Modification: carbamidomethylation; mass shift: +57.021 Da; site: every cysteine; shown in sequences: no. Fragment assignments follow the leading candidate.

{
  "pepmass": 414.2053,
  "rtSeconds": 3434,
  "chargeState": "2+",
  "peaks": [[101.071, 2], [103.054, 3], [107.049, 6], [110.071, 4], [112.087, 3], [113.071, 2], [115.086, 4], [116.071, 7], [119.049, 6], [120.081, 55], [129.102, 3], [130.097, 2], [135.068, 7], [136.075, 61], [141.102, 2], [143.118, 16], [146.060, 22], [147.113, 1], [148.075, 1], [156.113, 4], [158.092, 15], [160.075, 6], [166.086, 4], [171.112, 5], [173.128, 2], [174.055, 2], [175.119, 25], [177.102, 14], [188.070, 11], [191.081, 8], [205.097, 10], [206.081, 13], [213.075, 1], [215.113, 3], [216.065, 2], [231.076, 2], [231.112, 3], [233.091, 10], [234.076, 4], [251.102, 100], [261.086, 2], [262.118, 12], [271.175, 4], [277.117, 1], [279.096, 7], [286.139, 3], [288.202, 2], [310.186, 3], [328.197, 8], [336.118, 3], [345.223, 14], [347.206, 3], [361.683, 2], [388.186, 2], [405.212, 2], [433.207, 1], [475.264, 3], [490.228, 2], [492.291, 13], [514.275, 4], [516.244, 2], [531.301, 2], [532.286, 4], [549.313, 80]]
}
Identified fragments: 175.119 -> y1 | 288.202 -> y2 | 345.223 -> y3 | 492.291 -> y4 | 549.313 -> y5 | 279.096 -> b2 | 336.118 -> b3 | 158.092 -> y1-NH3 | 271.175 -> y2-NH3 | 328.197 -> y3-NH3 | 475.264 -> y4-NH3 | 532.286 -> y5-NH3 | 261.086 -> b2-H2O | 251.102 -> a2 | 143.118 -> internal GL-CO | 171.112 -> internal GL | 177.102 -> internal GF-CO | 205.097 -> internal GF | 262.118 -> internal GFG | 112.087 -> immonium R-NH3 | 120.081 -> immonium F | 136.075 -> immonium Y
Best hit: DYGFGLR (0.98)
Modifications: none
Formula: C38H54N10O11
Calculated mass: 826.3974 Da
Precursor error: -1.6 ppm
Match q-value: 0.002
Protein match: Uncharacterized protein (Bm5025, A0A4E9EZ23)
Protein positions: 101-107
Observed mass: 826.396 Da
Order taken from the database: D1-Y2

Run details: The biological source of the sample is Brugia malayi. The sample: material: microfilariae; time: microfilariae; treatment: PNGase F deglycosylation in 18O water; extract: total tryptic peptides (no enrichment). Cleavage enzyme: trypsin. Instrument and fragmentation method: Q Exactive, HCD.